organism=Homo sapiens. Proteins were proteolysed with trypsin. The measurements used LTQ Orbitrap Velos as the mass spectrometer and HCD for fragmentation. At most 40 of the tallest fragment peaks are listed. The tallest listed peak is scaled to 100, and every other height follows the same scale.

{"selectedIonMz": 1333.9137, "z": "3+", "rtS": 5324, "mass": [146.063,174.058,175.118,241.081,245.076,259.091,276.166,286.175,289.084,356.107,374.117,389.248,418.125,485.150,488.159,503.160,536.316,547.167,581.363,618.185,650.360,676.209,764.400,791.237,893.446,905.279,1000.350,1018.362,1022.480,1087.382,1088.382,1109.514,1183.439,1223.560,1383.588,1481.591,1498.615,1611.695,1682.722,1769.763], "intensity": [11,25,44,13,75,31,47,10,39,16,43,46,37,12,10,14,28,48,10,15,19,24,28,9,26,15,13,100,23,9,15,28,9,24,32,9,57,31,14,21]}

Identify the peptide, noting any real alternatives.
1. [Acetyl]-MDEEEDNLSLLTALLEENESALDC[Carbamidomethyl]NSEENNFLTR: fairly confident

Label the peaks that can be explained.
a1 at 146.063; b1 at 174.058; y1 at 175.118; internal EE-H2O at 241.081; internal DE at 245.076; internal EE at 259.091; y2 at 276.166; internal LTA at 286.175; b2 at 289.084; internal DEE-H2O at 356.107; internal DEE at 374.117; y3 at 389.248; b3 at 418.125; internal EEDN at 488.159; internal DEEE at 503.160; y4 at 536.316; b4 at 547.167; y5 at 650.360; b5 at 676.209; y6 at 764.400; b6 at 791.237; y7 at 893.446; b7 at 905.279; b8-H2O at 1000.350; b8 at 1018.362; y8 at 1022.480; b9-H2O at 1087.382; y9 at 1109.514; y10 at 1223.560; y11 at 1383.588; y12-NH3 at 1481.591; y12 at 1498.615; y13 at 1611.695; y14 at 1682.722; y15 at 1769.763

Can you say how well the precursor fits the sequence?
m/z (calc) = 1333.9246; error = -8.2 ppm.

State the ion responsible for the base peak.
What appears at m/z 1018.362 is b8, namely the first 8 residues (MDEEEDNL), charge 1+.

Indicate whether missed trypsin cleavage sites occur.
None.

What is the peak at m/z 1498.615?
At m/z 1498.615 the ion is y12, which denotes the last 12 residues (DCNSEENNFLTR), charge 1+.